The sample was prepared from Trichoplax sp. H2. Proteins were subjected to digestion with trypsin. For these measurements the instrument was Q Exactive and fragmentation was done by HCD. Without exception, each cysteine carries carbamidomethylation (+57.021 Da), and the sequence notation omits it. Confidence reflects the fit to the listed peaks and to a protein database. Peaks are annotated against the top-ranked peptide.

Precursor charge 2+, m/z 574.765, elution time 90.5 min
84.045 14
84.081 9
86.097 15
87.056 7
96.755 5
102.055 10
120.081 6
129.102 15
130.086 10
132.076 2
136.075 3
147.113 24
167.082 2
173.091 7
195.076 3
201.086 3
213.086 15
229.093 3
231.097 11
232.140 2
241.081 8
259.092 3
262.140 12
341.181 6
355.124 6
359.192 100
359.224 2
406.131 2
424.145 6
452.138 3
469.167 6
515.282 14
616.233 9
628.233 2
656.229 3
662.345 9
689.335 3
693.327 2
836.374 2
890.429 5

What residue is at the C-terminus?
K, that is, lysine.

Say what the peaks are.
{"y3": 359.192, "y1": 147.113, "internal PD": 213.086, "y1-H2O": 129.102, "y5": 515.282, "imm(E-H2O)": 84.045, "y2": 262.140, "a2": 231.097, "y1-NH3": 130.086, "a1": 102.055, "imm(K-NH3)": 84.081, "b5-H2O": 616.233, "y6": 662.345, "b2-H2O": 241.081, "imm(N)": 87.056, "b3-H2O": 355.124, "y3-H2O": 341.181, "b4-H2O": 469.167, "imm(F)": 120.081, "y8": 890.429, "internal NN": 229.093, "b2": 259.092}

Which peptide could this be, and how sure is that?
EENNFGVPDK (99%)